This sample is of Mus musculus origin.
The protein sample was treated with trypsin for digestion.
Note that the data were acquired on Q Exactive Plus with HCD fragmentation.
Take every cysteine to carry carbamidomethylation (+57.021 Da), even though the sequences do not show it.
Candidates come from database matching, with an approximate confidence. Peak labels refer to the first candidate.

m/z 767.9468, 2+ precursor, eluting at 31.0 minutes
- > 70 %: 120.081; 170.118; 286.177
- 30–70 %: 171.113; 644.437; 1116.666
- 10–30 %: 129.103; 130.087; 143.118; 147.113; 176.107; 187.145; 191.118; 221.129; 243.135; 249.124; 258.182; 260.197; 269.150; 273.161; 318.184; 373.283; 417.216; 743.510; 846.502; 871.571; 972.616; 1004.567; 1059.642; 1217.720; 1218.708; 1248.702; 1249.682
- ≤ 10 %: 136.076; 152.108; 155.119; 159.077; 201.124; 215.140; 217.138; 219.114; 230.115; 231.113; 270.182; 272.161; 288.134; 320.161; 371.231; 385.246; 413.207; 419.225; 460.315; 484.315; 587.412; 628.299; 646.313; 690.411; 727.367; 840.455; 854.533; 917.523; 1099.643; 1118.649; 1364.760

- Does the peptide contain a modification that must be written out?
  Yes, record hydroxyisobutyrylation on K11.

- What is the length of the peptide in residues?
  14 residues long.

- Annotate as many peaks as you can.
  * 147.113 = y1 +K
* 260.197 = y2 +I
* 373.283 = y3 +L
* 587.412 = y4 +K(hib)
* 644.437 = y5 +G
* 743.510 = y6 +V
* 871.571 = y7 +Q
* 972.616 = y8 +T
* 1059.642 = y9 +S
* 1116.666 = y10 +G
* 1217.720 = y11 +T
* 1364.760 = y12 +F
* 171.113 = b2 +VA
* 318.184 = b3 +F
* 419.225 = b4 +T
* 129.103 = y1-18
* 130.087 = y1-17
* 854.533 = y7-17
* 1099.643 = y10-17
* 646.313 = b7-18
* 143.118 = a2
* 159.077 = int(TG)
* 191.118 = int(AF-28)
* 219.114 = int(AF)
* 221.129 = int(FT-28)
* 230.115 = int(TQ)
* 231.113 = int(FT-18)
* 249.124 = int(FT)
* 272.161 = int(GK(hib))
* 320.161 = int(AFT)
* 371.231 = int(VGK(hib))
* 385.246 = int(GK(hib)L)
* 484.315 = int(VGK(hib)L)
* 120.081 = imm F

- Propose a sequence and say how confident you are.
  VAFTGSTQVGK(hib)LIK
Reliability: 0.90

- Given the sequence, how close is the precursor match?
  The calculated m/z equals 767.9456; accordingly, the error equals +1.6 ppm.

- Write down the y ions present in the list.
  y1, y2, y3, y4, y5, y6, y7, y8, y9, y10, y11 and y12.

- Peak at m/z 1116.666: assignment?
  m/z 1116.666, ion y10, the last 10 residues (GSTQVGKLIK), charge 1+.